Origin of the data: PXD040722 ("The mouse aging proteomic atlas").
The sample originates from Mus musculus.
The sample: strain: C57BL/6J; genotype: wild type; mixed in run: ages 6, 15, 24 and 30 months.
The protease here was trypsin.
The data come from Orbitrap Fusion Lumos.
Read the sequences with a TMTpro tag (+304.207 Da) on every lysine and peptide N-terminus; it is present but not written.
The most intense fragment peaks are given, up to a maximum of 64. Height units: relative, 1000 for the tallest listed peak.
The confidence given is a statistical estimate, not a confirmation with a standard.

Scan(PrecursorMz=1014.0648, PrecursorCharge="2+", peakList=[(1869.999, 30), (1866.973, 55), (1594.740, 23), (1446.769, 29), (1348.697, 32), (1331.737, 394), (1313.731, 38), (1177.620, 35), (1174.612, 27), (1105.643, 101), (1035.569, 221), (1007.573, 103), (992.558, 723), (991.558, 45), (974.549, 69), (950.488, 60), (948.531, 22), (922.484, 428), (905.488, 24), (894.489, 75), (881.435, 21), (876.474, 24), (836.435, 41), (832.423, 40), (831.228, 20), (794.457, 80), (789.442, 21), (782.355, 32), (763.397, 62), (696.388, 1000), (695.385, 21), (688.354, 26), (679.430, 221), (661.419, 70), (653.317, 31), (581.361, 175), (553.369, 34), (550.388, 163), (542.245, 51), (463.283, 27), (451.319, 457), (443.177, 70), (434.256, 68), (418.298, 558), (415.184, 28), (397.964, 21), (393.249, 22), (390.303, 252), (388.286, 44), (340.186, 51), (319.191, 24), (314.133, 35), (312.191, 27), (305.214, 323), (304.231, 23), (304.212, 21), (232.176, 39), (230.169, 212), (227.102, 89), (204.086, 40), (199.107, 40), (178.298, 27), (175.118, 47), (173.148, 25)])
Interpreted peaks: {"y1 +K": 451.319, "y2 +V": 550.388, "y3 +E": 679.430, "y4 +D": 794.457, "y6 +PT": 992.558, "y7 +I": 1105.643, "y9 +PE": 1331.737, "y10 +D": 1446.769, "b1 +I": 418.298, "b2 +Y": 581.361, "b3 +D": 696.388, "b5 +PE": 922.484, "b6 +I": 1035.569, "b9 +PTD": 1348.697, "y3-H2O": 661.419, "y6-H2O": 974.549, "y9-H2O": 1313.731, "a1": 390.303, "a2": 553.369, "a5": 894.489, "a6": 1007.573, "PT internal": 199.107, "PE internal": 227.102, "IPT internal": 312.191, "PTD internal": 314.133, "PEI internal": 340.186, "PTDE internal": 443.177, "PTDEV internal": 542.245, "PEIPTD internal": 653.317, "intact tag": 305.214}
Sequence: IYDPEIPTDEVK [99%]
PTMs: only the fixed ones | Matched intensity: 82% | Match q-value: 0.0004 | Residues whose order the peaks leave open: P4-E5, P7-T8